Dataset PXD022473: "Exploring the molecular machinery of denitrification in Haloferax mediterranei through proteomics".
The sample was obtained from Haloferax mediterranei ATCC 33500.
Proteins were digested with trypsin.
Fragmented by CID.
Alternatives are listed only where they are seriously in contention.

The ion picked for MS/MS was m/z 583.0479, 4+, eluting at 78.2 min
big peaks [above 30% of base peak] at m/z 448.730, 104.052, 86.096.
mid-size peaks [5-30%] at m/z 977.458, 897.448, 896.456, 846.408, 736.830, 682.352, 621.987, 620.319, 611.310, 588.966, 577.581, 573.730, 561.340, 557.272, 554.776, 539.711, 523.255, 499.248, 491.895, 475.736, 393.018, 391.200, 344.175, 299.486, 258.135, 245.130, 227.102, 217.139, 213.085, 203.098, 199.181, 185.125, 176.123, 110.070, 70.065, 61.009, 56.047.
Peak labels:
ion	m/z
y5	557.272
y8 +PEI	896.456
y8²⁺	448.730
y8³⁺	299.486
y9²⁺ +T	499.248
y11²⁺ +IE	620.319
b9	846.408
b10 +M	977.458
y7-H2O²⁺	391.200
y10-H2O²⁺	554.776
y11-H2O²⁺	611.310
internal-PD	213.085
internal-PE	227.102
internal-MI	245.130
imm. P	70.065
imm. L/I	86.096
imm. M	104.052
imm. H	110.070
Candidates:
1. GGPHTPDLAMIIETPEIHASSR, strong, 90%
Elemental formula: C100H161N29O33S
Calculated monoisotopic mass: 2328.1532 Da
Precursor error: +4.0 ppm
Backbone bonds with an ion: 6 of 21
From protein: Nucleotide pyrophosphatase (HFX_1590, I3R4Y6)
Position in protein: 381-402
Measured neutral mass: 2328.162 Da